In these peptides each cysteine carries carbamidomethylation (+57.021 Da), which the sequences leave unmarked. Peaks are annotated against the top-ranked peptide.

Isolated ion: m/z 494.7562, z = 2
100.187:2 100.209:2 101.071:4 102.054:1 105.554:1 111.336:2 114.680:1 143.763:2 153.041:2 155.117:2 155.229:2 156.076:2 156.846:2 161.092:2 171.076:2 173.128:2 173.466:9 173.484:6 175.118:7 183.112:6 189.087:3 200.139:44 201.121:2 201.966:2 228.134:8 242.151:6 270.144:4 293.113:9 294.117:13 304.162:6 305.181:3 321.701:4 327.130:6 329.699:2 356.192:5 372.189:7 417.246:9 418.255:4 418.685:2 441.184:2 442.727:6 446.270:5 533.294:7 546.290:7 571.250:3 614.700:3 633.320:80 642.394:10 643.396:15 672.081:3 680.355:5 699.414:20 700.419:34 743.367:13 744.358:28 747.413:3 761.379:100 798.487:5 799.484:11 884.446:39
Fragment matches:
y1 +R: 175.118
y2 +E: 304.162
y3 +I: 417.246
y4 +E: 546.290
y5 +S: 633.320
y6 +Q: 761.379
b2 +NL: 228.134
b3 +Q: 356.192
y6-H2O: 743.367
y6-NH3: 744.358
y6-H2O^2: 372.189
a2: 200.139
internal LQ: 242.151
Q immonium: 101.071
E immonium: 102.054
Leading candidate: NLQSEIER
Match confidence: secure, 99%
Mods: none
Calculated monoisotopic mass: 987.4985 Da
Matched intensity: 55%
Bonds covered: 6 of 7
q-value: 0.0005
Taxon: Schizosaccharomyces japonicus
Measured neutral mass: 987.498 Da

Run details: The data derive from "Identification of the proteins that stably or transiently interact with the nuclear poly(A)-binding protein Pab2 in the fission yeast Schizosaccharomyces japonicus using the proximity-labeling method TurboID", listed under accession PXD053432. The sample is from Schizosaccharomyces japonicus. Recorded for this sample: material: vegetative cells; genotype: Pab2-TurboID fusion; treatment: bait: Pab2-TurboID proximity labeling; extract: streptavidin enrichment of biotinylated proteins. The protease here was trypsin. Fragmentation was carried out by HCD, with Orbitrap Fusion as the instrument.